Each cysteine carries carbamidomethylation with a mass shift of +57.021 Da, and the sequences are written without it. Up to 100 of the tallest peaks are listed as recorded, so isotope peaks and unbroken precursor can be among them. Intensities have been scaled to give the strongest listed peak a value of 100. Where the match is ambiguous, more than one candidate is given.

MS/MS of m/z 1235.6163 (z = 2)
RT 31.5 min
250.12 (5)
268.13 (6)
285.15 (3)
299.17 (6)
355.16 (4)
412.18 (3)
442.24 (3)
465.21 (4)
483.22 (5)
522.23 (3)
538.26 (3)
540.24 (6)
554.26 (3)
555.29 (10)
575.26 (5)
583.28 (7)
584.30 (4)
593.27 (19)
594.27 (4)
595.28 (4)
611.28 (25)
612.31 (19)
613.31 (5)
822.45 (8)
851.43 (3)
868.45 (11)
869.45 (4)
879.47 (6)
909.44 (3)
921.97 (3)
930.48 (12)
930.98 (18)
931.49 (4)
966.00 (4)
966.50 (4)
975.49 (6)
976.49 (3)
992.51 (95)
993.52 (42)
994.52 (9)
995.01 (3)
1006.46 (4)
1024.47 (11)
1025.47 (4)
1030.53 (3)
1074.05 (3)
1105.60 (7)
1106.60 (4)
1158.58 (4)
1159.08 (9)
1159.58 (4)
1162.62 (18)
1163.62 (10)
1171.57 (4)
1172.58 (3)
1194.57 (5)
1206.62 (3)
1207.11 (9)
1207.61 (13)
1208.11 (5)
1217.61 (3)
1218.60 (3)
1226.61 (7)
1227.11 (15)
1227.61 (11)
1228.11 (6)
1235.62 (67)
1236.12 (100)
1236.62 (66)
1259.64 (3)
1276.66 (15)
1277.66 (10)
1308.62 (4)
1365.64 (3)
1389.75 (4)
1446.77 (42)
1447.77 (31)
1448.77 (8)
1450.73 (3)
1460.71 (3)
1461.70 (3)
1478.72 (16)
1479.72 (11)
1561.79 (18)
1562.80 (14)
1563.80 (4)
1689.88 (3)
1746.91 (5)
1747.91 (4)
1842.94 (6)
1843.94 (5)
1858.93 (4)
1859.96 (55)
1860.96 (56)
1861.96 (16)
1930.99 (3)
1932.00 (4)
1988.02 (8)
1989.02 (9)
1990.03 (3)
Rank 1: GPP(ox)GSAGAP(ox)GKDGLNGLP(ox)GPIGP(ox)P(ox)GPR
Estimated confidence: moderate, 75%
Could also be: none found
Precursor neutral mass: 2469.218 Da
Matched peaks: 1236.12 -> precursor++ isotope | 992.51 -> y10 | 1235.62 -> precursor++ | 1236.62 -> precursor++ 2nd isotope | 1860.96 -> y19 isotope | 1859.96 -> y19 | 993.52 -> y10 isotope | 1446.77 -> y15 | 1447.77 -> y15 isotope | 611.28 -> b8 | 612.31 -> y6 | 593.27 -> b8-H2O | 1561.79 -> y16 | 1162.62 -> y12 | 930.98 -> y19++ isotope | 1861.96 -> y19 2nd isotope | 1478.72 -> b17 | 1276.66 -> y13 | 1227.11 -> precursor-NH3++ | 1562.80 -> y16 isotope | 1207.61 -> y26++ isotope | 930.48 -> y19++ | 1479.72 -> b17 isotope | 1227.61 -> precursor-NH3++ isotope | 1024.47 -> b12 | 1277.66 -> y13 isotope | 555.29 -> y5 | 1163.62 -> y12 isotope | 994.52 -> y10 2nd isotope | 1989.02 -> y21 isotope | 1159.08 -> y25++ isotope | 1207.11 -> y26++ | 822.45 -> y8 | 1448.77 -> y15 2nd isotope | 1988.02 -> y21 | 1226.61 -> precursor-H2O++ | 583.28 -> a8 | 1105.60 -> y11 | 268.13 -> b3 | 879.47 -> y9 | 975.49 -> y10-NH3 | 299.17 -> internal P(ox)GK | 540.24 -> b7 | 1228.11 -> precursor-NH3++ 2nd isotope | 1842.94 -> y19-NH3 | 1843.94 -> y19-NH3 isotope | 1208.11 -> y26++ 2nd isotope | 1194.57 -> b14 | 613.31 -> y6 isotope | 483.22 -> b6 | 1746.91 -> y18 | 250.12 -> b3-H2O | 931.49 -> y19++ 2nd isotope | 1025.47 -> b12 isotope | 594.27 -> b8-H2O isotope | 1308.62 -> b15 | 584.30 -> internal P(ox)GKDGL | 1747.91 -> y18 isotope | 1106.60 -> y11 isotope | 1158.58 -> y25++ | 1932.00 -> y20 isotope | 1858.93 -> b21 | 1006.46 -> b12-H2O | 1563.80 -> y16 2nd isotope | 1389.75 -> y14 | 355.16 -> internal PP(ox)GS | 966.00 -> y20++ | 1159.58 -> y25++ 2nd isotope | 595.28 -> y6-NH3 | 465.21 -> b6-H2O | 966.50 -> y20++ isotope | 538.26 -> y5-NH3 | 1450.73 -> a17 | 921.97 -> y19-NH3++ | 1930.99 -> y20 | 1461.70 -> b17-NH3 | 285.15 -> internal GLN | 909.44 -> b11 | 522.23 -> b7-H2O | 1689.88 -> y17 | 1990.03 -> y21 2nd isotope | 1259.64 -> y13-NH3 | 1460.71 -> b17-H2O | 442.24 -> y4 | 976.49 -> y10-NH3 isotope | 412.18 -> b5 | 1365.64 -> b16

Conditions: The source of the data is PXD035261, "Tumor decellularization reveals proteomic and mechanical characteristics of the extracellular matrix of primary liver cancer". This one is from Homo sapiens. The study characterizes the extracellular matrix of primary liver cancers (hepatocellular carcinoma and cholangiocarcinoma) by decellularizing tumor and adjacent liver tissue and profiling the matrix proteome, alongside mechanical testing. Tumor and adjacent non-tumor matrix scaffolds from patients were analyzed by label-free proteomics, some with repeat injections. Digestion: trypsin. MS instrument: Orbitrap Fusion Lumos | fragmentation: HCD.